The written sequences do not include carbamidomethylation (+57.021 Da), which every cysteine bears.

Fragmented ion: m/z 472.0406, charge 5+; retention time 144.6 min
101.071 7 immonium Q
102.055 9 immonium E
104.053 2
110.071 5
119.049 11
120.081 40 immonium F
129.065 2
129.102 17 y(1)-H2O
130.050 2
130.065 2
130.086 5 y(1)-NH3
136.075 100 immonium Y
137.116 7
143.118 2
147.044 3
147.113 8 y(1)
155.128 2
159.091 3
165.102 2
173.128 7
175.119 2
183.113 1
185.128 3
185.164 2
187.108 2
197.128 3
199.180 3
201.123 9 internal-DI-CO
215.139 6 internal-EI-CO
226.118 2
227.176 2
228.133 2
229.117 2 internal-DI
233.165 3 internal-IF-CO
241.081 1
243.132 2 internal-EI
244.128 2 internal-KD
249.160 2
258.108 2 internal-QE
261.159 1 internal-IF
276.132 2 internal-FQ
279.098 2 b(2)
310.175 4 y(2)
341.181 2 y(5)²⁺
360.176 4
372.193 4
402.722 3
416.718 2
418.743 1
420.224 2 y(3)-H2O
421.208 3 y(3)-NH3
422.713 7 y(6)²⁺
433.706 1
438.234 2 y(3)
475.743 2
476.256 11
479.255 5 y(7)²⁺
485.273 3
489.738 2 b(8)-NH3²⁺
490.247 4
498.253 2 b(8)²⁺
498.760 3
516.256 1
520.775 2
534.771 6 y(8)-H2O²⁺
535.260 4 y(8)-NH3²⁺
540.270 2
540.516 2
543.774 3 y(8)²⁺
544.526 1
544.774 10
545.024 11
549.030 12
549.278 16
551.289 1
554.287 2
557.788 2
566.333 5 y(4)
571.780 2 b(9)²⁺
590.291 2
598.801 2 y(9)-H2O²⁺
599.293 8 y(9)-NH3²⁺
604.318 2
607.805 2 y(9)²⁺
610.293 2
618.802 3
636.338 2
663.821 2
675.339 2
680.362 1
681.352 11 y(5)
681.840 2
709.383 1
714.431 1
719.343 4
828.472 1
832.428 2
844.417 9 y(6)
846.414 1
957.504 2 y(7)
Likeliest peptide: YDGRFKDIFQEIYDKQYK
Probability: 99%
Alternative assignments: none close
Modified residues: none
Formula: C110H158N26O32
Calculated monoisotopic mass: 2355.1535 Da
Explained intensity: 59%
From protein: Isocitrate dehydrogenase [NADP] cytoplasmic (IDH1, O75874)
Protein positions: 219-236
Organism: Homo sapiens

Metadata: The material is from Homo sapiens. Sample conditions: material: prostate tissue (FFPE radical prostatectomy); extract: whole cell protein extract, SAX fractionated; method: Super-SILAC spike-in reference, Q Exactive. The enzyme used for digestion was trypsin. Fragmentation = HCD.